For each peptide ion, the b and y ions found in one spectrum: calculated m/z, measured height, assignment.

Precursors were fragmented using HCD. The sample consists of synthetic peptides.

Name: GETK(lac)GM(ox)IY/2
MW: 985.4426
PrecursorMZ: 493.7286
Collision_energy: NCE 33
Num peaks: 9
182.0812 100 y1
187.0713 31 b2
273.1319 2 b5++
288.1190 4 b3
295.1652 24 y2
346.6496 2 b6++
545.2566 17 b5
692.2920 15 b6
805.3760 2 b7

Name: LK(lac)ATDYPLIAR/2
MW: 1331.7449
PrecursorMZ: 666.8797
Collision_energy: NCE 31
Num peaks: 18
175.1190 25 y1
246.1561 15 y2
285.1921 1 y5++
301.1632 1 b5++
314.2074 54 b2
359.2401 3 y3
366.7238 1 y6++
385.2445 21 b3
472.3242 1 y4
569.3770 23 y5
610.3377 8 y10++
732.4403 47 y6
764.3825 3 b6
847.4672 16 y7
861.4352 1 b7
948.5149 46 y8
1019.5520 100 y9
1219.6681 10 y10

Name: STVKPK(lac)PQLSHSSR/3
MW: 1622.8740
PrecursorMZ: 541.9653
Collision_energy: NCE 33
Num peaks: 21
175.1190 20 y1
189.0870 30 b2
243.6246 15 y4++
262.1510 5 y2
287.1406 11 y5++
349.1830 22 y3
357.2133 10 b6++
456.2383 22 y8++
486.2419 26 y4
556.2964 7 y9++
573.2739 64 y5
604.8228 68 y10++
668.8702 34 y11++
686.3580 33 y6
713.4192 26 b6
718.4044 11 y12++
814.4166 10 y7
911.4694 100 y8
938.5306 12 b8
1111.5854 5 y9
1208.6382 9 y10

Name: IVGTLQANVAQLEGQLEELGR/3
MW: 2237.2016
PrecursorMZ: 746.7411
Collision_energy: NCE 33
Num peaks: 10
175.1190 64 y1
213.1598 86 b2
232.1404 11 y2
270.1812 30 b3
371.2289 56 b4
484.3130 18 b5
603.3097 100 y5
612.3715 42 b6
797.4516 31 b8
896.5200 72 b9

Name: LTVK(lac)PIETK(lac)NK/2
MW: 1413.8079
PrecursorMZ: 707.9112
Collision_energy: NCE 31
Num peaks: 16
147.1128 14 y1
215.1390 16 b2
314.2074 4 b3
451.2531 10 y7++
461.2718 7 y3
514.3235 8 b4
551.3112 18 y8++
562.3195 7 y4
600.8453 3 y9++
611.3763 2 b5
691.3621 10 y5
804.4462 5 y6
901.4989 100 y7
1101.6150 12 y8
1200.6835 13 y9
1301.7311 1 y10

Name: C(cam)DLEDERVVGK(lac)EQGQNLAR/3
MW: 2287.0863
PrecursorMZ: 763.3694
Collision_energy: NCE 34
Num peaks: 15
175.1190 71 y1
246.1561 19 y2
359.2401 10 y3
473.2831 12 y4
658.3631 65 y6
763.9235 23 y13++
786.4217 56 y7
828.4448 77 y14++
885.9583 65 y15++
915.4643 39 y8
950.4796 100 y16++
1007.0216 92 y17++
1064.5350 32 y18++
1172.6018 46 y10
1173.5205 16 b10

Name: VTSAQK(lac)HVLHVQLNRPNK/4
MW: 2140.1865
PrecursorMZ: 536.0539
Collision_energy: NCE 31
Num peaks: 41
131.0815 20 y2++
147.1128 12 y1
201.1234 58 b2
210.1224 1 y5+++
261.1557 1 y2
314.6799 1 y5++
344.1872 1 b6++
346.1977 1 b9+++
358.2085 6 y3
369.2123 2 y9+++
371.2219 2 y6++
435.2512 7 y7++
439.9298 3 y11+++
484.7854 11 y8++
514.3096 5 y4
543.3020 1 b14+++
552.3215 16 y13+++
553.3149 11 y9++
587.3224 8 b10++
595.0077 14 y14+++
595.3357 5 b15+++
609.8569 7 y10++
618.6868 28 y15+++
628.3525 11 y5
647.6974 100 y16+++
659.3911 8 y11++
681.3800 89 y17+++
727.9206 32 y12++
741.4366 17 y6
814.4493 1 b14++
827.9786 22 y13++
869.4952 17 y7
892.0079 6 y14++
892.4999 11 b15++
923.4945 1 b8
927.5265 4 y15++
968.5636 7 y8
971.0425 3 y16++
1105.6226 5 y9
1218.7065 3 y10
1317.7750 1 y11

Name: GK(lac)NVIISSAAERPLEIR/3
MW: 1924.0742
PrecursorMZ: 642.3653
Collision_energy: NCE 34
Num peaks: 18
175.1190 29 y1
258.1448 39 b2
288.2030 38 y2
372.1878 32 b3
392.2454 5 y6++
417.2456 2 y3
471.2562 14 b4
492.2853 2 y8++
571.3198 6 y10++
584.3402 2 b5
614.8359 25 y11++
627.3824 7 y5
671.3779 62 y12++
727.9199 100 y13++
777.4541 34 y14++
834.4756 97 y15++
942.5255 2 b9
1228.6644 2 y11

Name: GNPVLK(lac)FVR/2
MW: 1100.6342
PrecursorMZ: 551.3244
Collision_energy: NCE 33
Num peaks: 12
172.0717 17 b2
175.1190 25 y1
269.1244 7 b3
274.1874 5 y2
367.7316 2 y5++
368.1928 4 b4
421.2558 19 y3
465.7922 43 y7++
621.3719 38 y4
734.4559 100 y5
833.5244 31 y6
930.5771 44 y7

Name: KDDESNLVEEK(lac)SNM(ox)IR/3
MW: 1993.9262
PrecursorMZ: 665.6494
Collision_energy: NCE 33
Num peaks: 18
175.1190 75 y1
244.1292 5 b2
288.2030 22 y2
401.6825 8 b7++
418.7184 12 y6++
435.2384 9 y3
488.1987 10 b4
549.2814 31 y4
575.2308 7 b5
636.3134 98 y5
689.2737 64 b6
802.3577 100 b7
836.4294 39 y6
854.3726 8 b14++
901.4261 24 b8
965.4720 37 y7
1094.5146 60 y8
1193.5830 11 y9

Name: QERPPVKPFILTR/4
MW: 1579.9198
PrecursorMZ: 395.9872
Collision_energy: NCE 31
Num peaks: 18
175.1190 91 y1
256.1348 2 b4++
276.1666 39 y2
373.7316 25 y6++
389.2507 100 y3
389.9131 10 y10+++
437.7791 3 y7++
441.9468 6 y11+++
466.7693 5 b8++
502.3347 24 y4
511.2623 3 b4
535.8397 5 y9++
540.3035 7 b9++
649.4032 28 y5
653.3875 2 b11++
707.3835 11 b6
746.4559 23 y6
932.5312 3 b8

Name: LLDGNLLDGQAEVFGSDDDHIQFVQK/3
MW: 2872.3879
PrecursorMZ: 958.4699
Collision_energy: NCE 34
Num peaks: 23
147.1128 53 y1
227.1754 57 b2
275.1714 32 y2
342.2024 39 b3
374.2398 31 y3
399.2238 17 b4
513.2667 60 b5
521.3082 41 y4
626.3508 32 b6
649.3668 52 y5
762.4509 30 y6
768.3599 26 y13++
899.5098 34 y7
917.9340 12 y16++
1010.4739 15 y18++
1014.5367 19 y8
1129.5636 20 y9
1244.5906 20 y10
1331.6227 29 y11
1388.6440 100 y12
1535.7125 98 y13
1634.7809 45 y14
1834.8606 13 y16